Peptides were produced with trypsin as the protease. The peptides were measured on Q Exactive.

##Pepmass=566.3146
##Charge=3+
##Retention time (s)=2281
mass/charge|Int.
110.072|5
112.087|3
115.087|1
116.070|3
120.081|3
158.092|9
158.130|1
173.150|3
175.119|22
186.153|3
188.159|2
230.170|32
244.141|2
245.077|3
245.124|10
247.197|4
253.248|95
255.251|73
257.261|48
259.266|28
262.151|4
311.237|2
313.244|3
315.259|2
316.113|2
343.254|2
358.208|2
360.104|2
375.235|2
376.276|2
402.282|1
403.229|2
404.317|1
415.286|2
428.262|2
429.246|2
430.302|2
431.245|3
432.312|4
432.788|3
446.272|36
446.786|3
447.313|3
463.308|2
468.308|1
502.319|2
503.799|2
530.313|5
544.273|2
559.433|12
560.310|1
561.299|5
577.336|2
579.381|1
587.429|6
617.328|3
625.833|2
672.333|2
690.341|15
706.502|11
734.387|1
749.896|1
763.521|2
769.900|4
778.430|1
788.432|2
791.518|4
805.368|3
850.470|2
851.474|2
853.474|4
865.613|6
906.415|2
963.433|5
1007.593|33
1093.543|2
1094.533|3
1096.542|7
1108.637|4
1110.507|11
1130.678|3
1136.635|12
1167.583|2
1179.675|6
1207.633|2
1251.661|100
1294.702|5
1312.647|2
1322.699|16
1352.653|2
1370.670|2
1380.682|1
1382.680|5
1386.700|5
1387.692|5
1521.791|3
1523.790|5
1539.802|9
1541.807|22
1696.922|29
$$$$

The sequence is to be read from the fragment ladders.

Precursor: m/z 566.3146; charge: 3+; neutral mass: 1695.922 Da.

Beginning at water plus a proton (19.018), read the y ions from the C-terminus:
y1 175.119: +156.101 = R
y2 262.151: +87.032 = S
y3 375.235: +113.084 = L/I
y4 446.272: +71.037 = A
y5 561.299: +115.027 = D
y6 690.341: +129.042 = E
y7 805.368: +115.027 = D
y8 906.415: +101.047 = T
y9 963.433: +57.018 = G
y10 1110.507: +147.074 = F
From the last y ion up to MH+: 586.42 = K(+229.16) with the terminal +229.16

b series, N-terminal end first, starting from the mass of a proton (1.007):
b1 587.429: +586.422 = K(+229.16) with the terminal +229.16
b3 791.518: +204.089 = a gap (could be F + G, in either order)
b5 1007.593: +216.075 = a gap (could be C + L/I, or D + T, or E + S, in either order)
b6 1136.635: +129.042 = E
b7 1251.661: +115.026 = D
b8 1322.699: +71.038 = A
MH+ minus water minus the last b ion: 356.22 = an unresolved gap

Calculated mass 1695.920 Da; matched peptide [+229.1629]-K[+229.1629]FGTDEDALSR. The mass differences alone cannot distinguish L from I.

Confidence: 99%
Marked peaks: 112.087: imm R-NH3; 120.081: imm F; 158.092: y1-NH3; 175.119: y1; 230.170: cleaved tag; 244.141: y2-H2O; 245.077: internal-DE; 245.124: y2-NH3; 262.151: y2; 316.113: internal-EDA; 358.208: y3-NH3; 360.104: internal-DED; 375.235: y3; 428.262: y4-H2O; 429.246: y4-NH3; 446.272: y4; 446.786: b4^2; 544.273: y5-NH3; 559.433: a1; 560.310: prec-H2O^3; 561.299: y5; 587.429: b1; 617.328: b7-H2O^2; 672.333: y6-H2O; 690.341: y6; 706.502: a2; 763.521: a3; 791.518: b3; 805.368: y7; 906.415: y8; 963.433: y9; 1007.593: b5; 1108.637: a6; 1110.507: y10; 1136.635: b6; 1251.661: b7; 1294.702: a8; 1322.699: b8; 1696.922: prec